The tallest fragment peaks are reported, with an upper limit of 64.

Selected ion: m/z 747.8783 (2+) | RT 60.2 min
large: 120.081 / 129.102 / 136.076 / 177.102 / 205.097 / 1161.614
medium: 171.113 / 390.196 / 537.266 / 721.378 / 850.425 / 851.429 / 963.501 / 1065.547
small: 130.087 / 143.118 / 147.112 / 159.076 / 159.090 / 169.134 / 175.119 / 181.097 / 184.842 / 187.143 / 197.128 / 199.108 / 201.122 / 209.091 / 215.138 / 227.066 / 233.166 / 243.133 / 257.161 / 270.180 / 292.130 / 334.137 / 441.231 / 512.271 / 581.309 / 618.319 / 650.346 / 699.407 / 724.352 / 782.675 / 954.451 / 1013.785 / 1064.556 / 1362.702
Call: GFEPTLEALFGKQ[+0.9840]G (firm, 99%)
Mods: deamidation on Q13 | Calculated monoisotopic mass: 1493.7402 Da | Precursor mass error: +1.2 ppm | Explained intensity: 66% | Cleavages seen: 9 of 13 | Protein: Apolipoprotein B-100 (APOB, P04114) | Location: 696-709 | Organism: Homo sapiens
Peak identities:
120.081 imm(F)
171.113 internal PT-CO
177.102 a2
181.097 internal PT-H2O
187.143 internal TL-CO
197.128 internal TL-H2O
199.108 internal PT
205.097 b2
215.138 internal TL
243.133 internal LE
334.137 b3
390.196 y4
441.231 internal EPTL
512.271 internal PTLEA
537.266 y5
581.309 y11++
650.346 y6
721.378 y7
850.425 y8
851.429 y8 isotope
963.501 y9
1064.556 y10
1161.614 y11

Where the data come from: The biological source of the sample is Homo sapiens. Recorded for this sample: material: extracellular vesicles from monocyte-derived macrophages. Fragmentation mode: HCD.